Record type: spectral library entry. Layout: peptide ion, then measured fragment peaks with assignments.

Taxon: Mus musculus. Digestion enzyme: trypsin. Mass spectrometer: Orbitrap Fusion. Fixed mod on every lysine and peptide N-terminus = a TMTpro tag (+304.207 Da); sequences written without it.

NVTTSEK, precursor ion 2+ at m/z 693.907
<peaks>
137.032 (139)
149.147 (162)
149.158 (279)
149.161 (150)
149.165 (254)
149.169 (407)
149.172 (218)
149.176 (428)
149.180 (937)
149.188 (834)
149.192 (226)
149.195 (292)
149.199 (386)
149.203 (193)
149.210 (291)
172.933 (148)
181.532 (204)
190.144 (139)
194.173 (153)
202.903 (157)
230.171 (487)
233.182 (167)
244.738 (171)
419.259 (999) <b1+>
451.321 (484) <y1+>
490.331 (355) <a2+>
518.327 (446) <b2+>
520.096 (216)
580.365 (220) <y2+>
593.410 (178)
619.374 (298) <b3+>
667.398 (234) <y3+>
720.422 (214) <b4+>
771.965 (196)
869.491 (236) <y5+>
983.590 (191)
1227.682 (200)
1229.675 (292)
1232.694 (229)
1335.455 (211)
</peaks>
Reliability: 0.99